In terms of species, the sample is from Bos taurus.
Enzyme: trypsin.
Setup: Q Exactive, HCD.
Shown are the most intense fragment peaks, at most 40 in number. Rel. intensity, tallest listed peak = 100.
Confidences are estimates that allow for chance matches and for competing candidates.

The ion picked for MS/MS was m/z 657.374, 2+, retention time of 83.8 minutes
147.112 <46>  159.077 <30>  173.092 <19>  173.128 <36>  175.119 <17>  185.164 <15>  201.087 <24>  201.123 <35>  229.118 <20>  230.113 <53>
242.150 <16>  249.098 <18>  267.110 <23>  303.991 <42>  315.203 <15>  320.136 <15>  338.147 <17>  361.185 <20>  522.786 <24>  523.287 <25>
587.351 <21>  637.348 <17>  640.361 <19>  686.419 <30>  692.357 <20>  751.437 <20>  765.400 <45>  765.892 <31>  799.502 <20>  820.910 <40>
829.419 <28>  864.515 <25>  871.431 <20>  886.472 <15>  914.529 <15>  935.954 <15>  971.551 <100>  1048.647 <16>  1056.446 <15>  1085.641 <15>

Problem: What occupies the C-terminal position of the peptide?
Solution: It is arginine (R).

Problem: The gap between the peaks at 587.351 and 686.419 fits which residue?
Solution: The gap is 99.068, which matches valine (V), residue mass 99.068.

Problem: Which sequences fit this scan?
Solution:
1) TGAIGDLVIIGER [firm, 99%]

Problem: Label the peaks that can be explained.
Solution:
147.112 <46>[?]  159.077 <30>[b2+]  173.092 <19>[?]  173.128 <36>[?]  175.119 <17>[y1+]  185.164 <15>[?]  201.087 <24>[?]  201.123 <35>[?]  229.118 <20>[?]  230.113 <53>[b3+]
242.150 <16>[GAI internal]  249.098 <18>[?]  267.110 <23>[?]  303.991 <42>[?]  315.203 <15>[?]  320.136 <15>[?]  338.147 <17>[?]  361.185 <20>[y3+]  522.786 <24>[?]  523.287 <25>[?]
587.351 <21>[y5+]  637.348 <17>[?]  640.361 <19>[?]  686.419 <30>[y6+]  692.357 <20>[?]  751.437 <20>[?]  765.400 <45>[?]  765.892 <31>[?]  799.502 <20>[y7+]  820.910 <40>[?]
829.419 <28>[?]  864.515 <25>[?]  871.431 <20>[?]  886.472 <15>[?]  914.529 <15>[y8+]  935.954 <15>[?]  971.551 <100>[y9+]  1048.647 <16>[?]  1056.446 <15>[?]  1085.641 <15>[?]